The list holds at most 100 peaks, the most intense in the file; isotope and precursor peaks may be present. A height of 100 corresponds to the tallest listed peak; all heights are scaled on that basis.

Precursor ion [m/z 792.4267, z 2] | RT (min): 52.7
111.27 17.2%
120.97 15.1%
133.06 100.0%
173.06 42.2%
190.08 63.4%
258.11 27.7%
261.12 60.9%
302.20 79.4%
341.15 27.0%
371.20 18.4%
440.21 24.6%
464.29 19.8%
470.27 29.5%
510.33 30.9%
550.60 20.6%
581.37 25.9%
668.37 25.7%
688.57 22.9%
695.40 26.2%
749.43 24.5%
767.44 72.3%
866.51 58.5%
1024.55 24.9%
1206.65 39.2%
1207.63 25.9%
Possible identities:
* VPSILAWVQETVAGN (confident)
Modifications: none
Precursor error: +2.1 ppm
Intensity explained: 67%
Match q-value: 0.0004
Observed mass: 1582.839 Da
Residues whose order the peaks leave open: V1-L5, Q9-V12
Labelled peaks: 133.06 y1, 173.06 y2-NH3, 190.08 y2, 258.11 internal QE, 261.12 y3, 371.20 internal LAW, 470.27 internal LAWV, 510.33 b5, 581.37 b6, 749.43 b7-H2O, 767.44 b7, 866.51 b8, 1206.65 b11-H2O, 1207.63 b11-NH3

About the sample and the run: Species of origin: Ursus arctos arctos. Sample conditions: material: blood plasma (EDTA); extract: 50K MWCO filter permeate. Protein cleavage by trypsin. Fragment spectra were generated by HCD and measured on Q Exactive HF.